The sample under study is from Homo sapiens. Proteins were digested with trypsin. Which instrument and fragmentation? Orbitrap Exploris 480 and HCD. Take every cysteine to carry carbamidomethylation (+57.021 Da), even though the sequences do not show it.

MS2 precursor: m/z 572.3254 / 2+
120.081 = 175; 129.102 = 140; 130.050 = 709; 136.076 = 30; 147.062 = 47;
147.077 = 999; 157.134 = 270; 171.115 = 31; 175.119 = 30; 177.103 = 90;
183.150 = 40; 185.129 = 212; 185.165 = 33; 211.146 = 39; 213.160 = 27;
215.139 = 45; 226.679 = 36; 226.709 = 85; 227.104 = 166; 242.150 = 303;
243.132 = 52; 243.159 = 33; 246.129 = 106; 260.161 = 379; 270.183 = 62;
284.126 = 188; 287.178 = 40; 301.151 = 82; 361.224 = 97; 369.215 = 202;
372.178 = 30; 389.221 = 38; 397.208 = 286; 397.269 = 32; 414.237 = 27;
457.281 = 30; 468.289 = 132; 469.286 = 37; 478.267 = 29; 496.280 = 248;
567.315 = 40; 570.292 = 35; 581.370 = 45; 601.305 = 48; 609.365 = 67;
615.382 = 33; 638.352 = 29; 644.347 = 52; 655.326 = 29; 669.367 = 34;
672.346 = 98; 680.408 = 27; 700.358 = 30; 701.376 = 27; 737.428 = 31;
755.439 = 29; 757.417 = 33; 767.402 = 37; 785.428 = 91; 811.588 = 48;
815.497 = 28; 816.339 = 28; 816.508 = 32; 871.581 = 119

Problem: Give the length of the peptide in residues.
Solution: It contains 11 residues.

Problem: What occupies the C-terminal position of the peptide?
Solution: Glutamine [Q].

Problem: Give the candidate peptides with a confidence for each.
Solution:
1. ALGFPEGLVIQ (prob. 99%)

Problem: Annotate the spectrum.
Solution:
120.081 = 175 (immonium F); 129.102 = 140 (none); 130.050 = 709 (y1-NH3); 136.076 = 30 (none); 147.062 = 47 (none);
147.077 = 999 (y1); 157.134 = 270 (a2); 171.115 = 31 (internal LG); 175.119 = 30 (none); 177.103 = 90 (none);
183.150 = 40 (none); 185.129 = 212 (b2); 185.165 = 33 (internal LV-CO); 211.146 = 39 (none); 213.160 = 27 (internal LV);
215.139 = 45 (none); 226.679 = 36 (none); 226.709 = 85 (none); 227.104 = 166 (internal PE); 242.150 = 303 (b3);
243.132 = 52 (y2-NH3); 243.159 = 33 (none); 246.129 = 106 (none); 260.161 = 379 (y2); 270.183 = 62 (internal GLV);
284.126 = 188 (internal PEG); 287.178 = 40 (none); 301.151 = 82 (none); 361.224 = 97 (a4); 369.215 = 202 (none);
372.178 = 30 (none); 389.221 = 38 (b4); 397.208 = 286 (internal PEGL); 397.269 = 32 (none); 414.237 = 27 (none);
457.281 = 30 (none); 468.289 = 132 (none); 469.286 = 37 (none); 478.267 = 29 (none); 496.280 = 248 (internal PEGLV);
567.315 = 40 (none); 570.292 = 35 (none); 581.370 = 45 (none); 601.305 = 48 (none); 609.365 = 67 (internal PEGLVI);
615.382 = 33 (none); 638.352 = 29 (none); 644.347 = 52 (a7); 655.326 = 29 (none); 669.367 = 34 (none);
672.346 = 98 (b7); 680.408 = 27 (none); 700.358 = 30 (none); 701.376 = 27 (none); 737.428 = 31 (y7-H2O);
755.439 = 29 (y7); 757.417 = 33 (none); 767.402 = 37 (b8-H2O); 785.428 = 91 (b8); 811.588 = 48 (none);
815.497 = 28 (none); 816.339 = 28 (none); 816.508 = 32 (none); 871.581 = 119 (none)

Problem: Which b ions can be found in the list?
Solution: b2, b3, b4, b7 and b8.